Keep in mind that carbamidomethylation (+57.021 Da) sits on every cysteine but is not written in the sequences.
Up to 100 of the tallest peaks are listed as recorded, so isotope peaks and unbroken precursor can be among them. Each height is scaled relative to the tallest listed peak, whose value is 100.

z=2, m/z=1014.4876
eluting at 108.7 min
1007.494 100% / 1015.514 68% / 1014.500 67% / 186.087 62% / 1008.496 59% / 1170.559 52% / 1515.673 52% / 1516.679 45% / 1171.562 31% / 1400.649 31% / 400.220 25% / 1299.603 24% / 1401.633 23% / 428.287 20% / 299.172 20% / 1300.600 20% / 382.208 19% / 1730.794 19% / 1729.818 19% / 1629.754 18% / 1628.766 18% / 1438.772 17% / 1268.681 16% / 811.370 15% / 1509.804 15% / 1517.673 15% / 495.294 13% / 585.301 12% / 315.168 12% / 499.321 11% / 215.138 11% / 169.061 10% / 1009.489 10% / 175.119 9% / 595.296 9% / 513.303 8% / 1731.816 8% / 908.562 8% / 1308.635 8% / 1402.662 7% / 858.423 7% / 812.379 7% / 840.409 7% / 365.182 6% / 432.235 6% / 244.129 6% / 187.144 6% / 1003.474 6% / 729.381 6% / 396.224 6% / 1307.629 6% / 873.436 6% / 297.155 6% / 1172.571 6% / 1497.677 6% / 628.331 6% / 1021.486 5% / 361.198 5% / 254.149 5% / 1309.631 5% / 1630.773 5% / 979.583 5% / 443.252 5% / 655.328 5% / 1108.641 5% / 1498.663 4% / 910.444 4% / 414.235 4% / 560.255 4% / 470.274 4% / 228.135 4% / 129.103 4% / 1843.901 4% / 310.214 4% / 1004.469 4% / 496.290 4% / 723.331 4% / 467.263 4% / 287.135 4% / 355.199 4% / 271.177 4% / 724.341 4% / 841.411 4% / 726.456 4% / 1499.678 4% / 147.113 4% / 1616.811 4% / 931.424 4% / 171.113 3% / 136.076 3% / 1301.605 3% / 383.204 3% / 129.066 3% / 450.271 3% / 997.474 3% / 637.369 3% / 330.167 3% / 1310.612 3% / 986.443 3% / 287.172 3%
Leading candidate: GQITLDTEYPVSEYAWR
Estimated probability: 99%
Modifications: none; Chemical formula: C92H134N22O30; Share of listed intensity explained: 60%; Bonds covered: 14 of 16; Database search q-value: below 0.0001; Residues the ladder does not order: G1-Q2, S12-E13
Fragment assignments: 136.076 -> immonium Y, 169.061 -> b2-NH3, 175.119 -> y1, 186.087 -> b2, 187.144 -> internal-IT-CO, 215.138 -> internal-IT, 271.177 -> a3, 299.172 -> b3, 330.167 -> internal-TLD, 361.198 -> y2, 382.208 -> b4-H2O, 400.220 -> b4, 432.235 -> y3, 443.252 -> internal-ITLD, 495.294 -> b5-H2O, 513.303 -> b5, 595.296 -> y4, 628.331 -> b6, 729.381 -> b7, 811.370 -> y6, 812.379 -> y6 M+1, 840.409 -> b8-H2O, 841.411 -> b8-H2O M+1, 858.423 -> b8, 910.444 -> y7, 1003.474 -> b9-H2O, 1004.469 -> b9-H2O M+1, 1007.494 -> y8, 1008.496 -> y8 M+1, 1021.486 -> b9, 1170.559 -> y9, 1171.562 -> y9 M+1, 1172.571 -> y9 M+2, 1299.603 -> y10, 1300.600 -> y10 M+1, 1301.605 -> y10 M+2, 1400.649 -> y11, 1497.677 -> y12-H2O, 1515.673 -> y12, 1516.679 -> y12 M+1, 1517.673 -> y12 M+2, 1628.766 -> y13, 1729.818 -> y14

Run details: Digestion enzyme: trypsin. The spectra come from Orbitrap Exploris 480, and fragmentation was by HCD.